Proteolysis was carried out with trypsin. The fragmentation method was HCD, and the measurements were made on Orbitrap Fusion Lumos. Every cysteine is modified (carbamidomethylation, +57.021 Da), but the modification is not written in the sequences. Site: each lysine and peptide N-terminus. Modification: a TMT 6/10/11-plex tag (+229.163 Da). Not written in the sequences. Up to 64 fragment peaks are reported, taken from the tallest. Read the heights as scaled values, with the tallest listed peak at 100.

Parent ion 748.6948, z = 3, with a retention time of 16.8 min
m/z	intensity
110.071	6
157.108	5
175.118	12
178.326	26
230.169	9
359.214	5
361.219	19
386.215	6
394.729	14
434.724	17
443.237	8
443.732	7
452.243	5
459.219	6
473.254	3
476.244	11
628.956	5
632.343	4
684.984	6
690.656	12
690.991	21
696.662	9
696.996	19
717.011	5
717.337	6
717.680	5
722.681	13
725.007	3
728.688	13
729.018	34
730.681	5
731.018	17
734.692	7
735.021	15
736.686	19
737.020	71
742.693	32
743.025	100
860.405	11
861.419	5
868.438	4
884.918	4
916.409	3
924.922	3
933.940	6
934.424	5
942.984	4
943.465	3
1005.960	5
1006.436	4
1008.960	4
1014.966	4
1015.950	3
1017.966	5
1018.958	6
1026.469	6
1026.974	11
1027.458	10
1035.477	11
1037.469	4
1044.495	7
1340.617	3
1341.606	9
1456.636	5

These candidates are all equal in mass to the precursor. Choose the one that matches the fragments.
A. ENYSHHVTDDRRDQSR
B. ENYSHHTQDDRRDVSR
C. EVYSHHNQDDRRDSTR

ENYSHHTQDDRRDVSR, listed as B.

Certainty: 99%
Labelled peaks: 110.071 [imm H] | 157.108 [y1-H2O] | 175.118 [y1] | 230.169 [tag ion] | 359.214 [b1] | 361.219 [y3] | 386.215 [y6-NH3++] | 394.729 [y6++] | 443.237 [y7-H2O++] | 443.732 [y7-NH3++] | 452.243 [y7++] | 459.219 [y4-NH3] | 473.254 [b2] | 476.244 [y4] | 632.343 [y5] | 742.693 [p-H2O+++] | 743.025 [p-NH3+++] | 860.405 [b5] | 884.918 [b12++] | 934.424 [y15-H2O++] | 1026.469 [b15-H2O++] | 1026.974 [b15-NH3++] | 1035.477 [b15++] | 1341.606 [b9] | 1456.636 [b10]